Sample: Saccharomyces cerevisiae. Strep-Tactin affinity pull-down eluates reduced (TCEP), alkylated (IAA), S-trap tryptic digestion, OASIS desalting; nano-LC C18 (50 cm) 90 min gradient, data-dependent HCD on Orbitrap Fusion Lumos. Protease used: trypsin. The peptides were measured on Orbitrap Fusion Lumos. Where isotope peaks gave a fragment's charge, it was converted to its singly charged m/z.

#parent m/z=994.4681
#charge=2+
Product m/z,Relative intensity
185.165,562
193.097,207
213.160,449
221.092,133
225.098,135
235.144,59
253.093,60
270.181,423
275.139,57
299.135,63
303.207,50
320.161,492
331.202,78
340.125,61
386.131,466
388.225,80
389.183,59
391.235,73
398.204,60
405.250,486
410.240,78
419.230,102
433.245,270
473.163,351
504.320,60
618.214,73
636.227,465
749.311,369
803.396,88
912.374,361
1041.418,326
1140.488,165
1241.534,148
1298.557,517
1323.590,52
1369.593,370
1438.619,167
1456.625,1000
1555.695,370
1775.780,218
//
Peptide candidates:
#1 LVGYVSAGTVEYLYSHDD | confident
Mods: none
Theoretical neutral mass: 1986.9211 Da
Matched intensity: 91%
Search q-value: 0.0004
Protein: Acetyl-CoA carboxylase (ACC1, Q00955)
Position in protein: 355-372
Peak assignments:
* 185.165 = a2
* 193.097 = int. GY-CO
* 213.160 = b2
* 221.092 = int. GY
* 225.098 = int. SH
* 253.093 = int. HD
* 270.181 = b3
* 320.161 = int. VGY
* 340.125 = int. SHD
* 386.131 = y3
* 405.250 = a4
* 419.230 = int. VGYV
* 433.245 = b4
* 473.163 = y4
* 618.214 = y5-H2O
* 636.227 = y5
* 749.311 = y6
* 912.374 = y7
* 1041.418 = y8
* 1140.488 = y9
* 1241.534 = y10
* 1298.557 = y11
* 1369.593 = y12
* 1438.619 = y13-H2O
* 1456.625 = y13
* 1555.695 = y14
* 1775.780 = y16